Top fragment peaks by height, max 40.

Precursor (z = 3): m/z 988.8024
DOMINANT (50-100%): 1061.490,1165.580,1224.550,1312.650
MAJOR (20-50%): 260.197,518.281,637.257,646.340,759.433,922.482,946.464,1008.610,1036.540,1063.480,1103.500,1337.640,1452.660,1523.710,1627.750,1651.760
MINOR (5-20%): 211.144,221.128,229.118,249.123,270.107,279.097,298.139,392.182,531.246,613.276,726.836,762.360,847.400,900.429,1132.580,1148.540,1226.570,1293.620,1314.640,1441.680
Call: DDSYRPIVDYIDAQFENYLQEELK picked at isotope +1 0.80 or DDSYRPIVDYIDAQ(deam)FENYLQEELK 0.05
From protein: Septin-8 (Septin8, Q8CHH9)
Peaks accounted for for the leading candidate:
  211.144 internal PI
  229.118 internal ID
  260.197 y2
  279.097 internal DY
  392.182 internal DYI
  518.281 y4
  531.246 b9++
  637.257 b5
  646.340 y5
  726.836 b12++
  759.433 y6
  762.360 b13++
  847.400 b7
  922.482 y7
  946.464 b8
  1036.540 y8
  1061.490 b9
  1148.540 y9-NH3
  1165.580 y9
  1224.550 b10
  1312.650 y10
  1314.640 y21-H2O++
  1337.640 b11
  1452.660 b12
  1523.710 b13
  1651.760 b14

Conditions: The analysed material came from Mus musculus. Sample details: material: brain. Digestion enzyme: trypsin. The mass spectrometer used for acquisition was Q Exactive.